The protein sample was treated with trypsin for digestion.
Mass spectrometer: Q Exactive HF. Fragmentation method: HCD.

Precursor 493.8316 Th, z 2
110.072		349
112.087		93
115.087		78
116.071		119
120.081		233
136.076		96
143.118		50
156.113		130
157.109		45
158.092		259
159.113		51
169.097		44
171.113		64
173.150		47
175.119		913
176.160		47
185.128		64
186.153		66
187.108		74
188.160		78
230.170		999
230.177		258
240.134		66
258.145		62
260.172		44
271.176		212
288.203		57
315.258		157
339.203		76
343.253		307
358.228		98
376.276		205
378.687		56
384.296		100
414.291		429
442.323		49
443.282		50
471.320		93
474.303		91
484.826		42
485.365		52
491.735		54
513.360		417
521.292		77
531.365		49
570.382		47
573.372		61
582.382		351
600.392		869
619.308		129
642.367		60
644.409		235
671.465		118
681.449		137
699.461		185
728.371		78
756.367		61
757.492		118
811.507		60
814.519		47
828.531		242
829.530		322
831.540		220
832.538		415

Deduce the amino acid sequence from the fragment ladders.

A neutral mass of 985.649 Da follows from the precursor at m/z 493.8316 with charge 2+.

From the C-terminus, the y series, with water plus one proton (19.018) as its origin:
y1 175.119: +156.101 = R
y2 288.203: +113.084 = L/I
y4 474.303: +186.100 = a gap that could be S + V
y5 573.372: +99.069 = V
y6 644.409: +71.037 = A
End of the y ladder to MH+: 342.25 = L/I with the terminal +229.16

Starting from a proton (1.007), the b series reads from the N-terminus:
b1 343.253: +342.246 = L/I with the terminal +229.16
b2 414.291: +71.038 = A
b3 513.360: +99.069 = V
b4 600.392: +87.032 = S
b5 699.461: +99.069 = V
Step from the last b ion to MH+ less water: 269.18 = a gap that could be L/I + R

With a calculated mass of 985.649 Da, [TMT6plex]-LAVSVLR is the matched peptide. Caveat: nothing in these steps tells L from I.

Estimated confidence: 0.99
Ions assigned:
ion	m/z
imm R-NH3	112.09
int. AV-CO	143.12
y1-H2O	157.11
y1-NH3	158.09
int. VS-CO	159.11
int. VS-H2O	169.10
int. AV	171.11
y1	175.12
int. VS	187.11
intact tag	230.17
int. AVS-H2O	240.13
int. AVS	258.15
y2-NH3	271.18
y2	288.20
a1	315.26
b1	343.25
b2	414.29
y4	474.30
p-H2O++	484.83
a3	485.37
b3	513.36
y5	573.37
b4-H2O	582.38
b4	600.39
y6	644.41
a5	671.47
b5-H2O	681.45
b5	699.46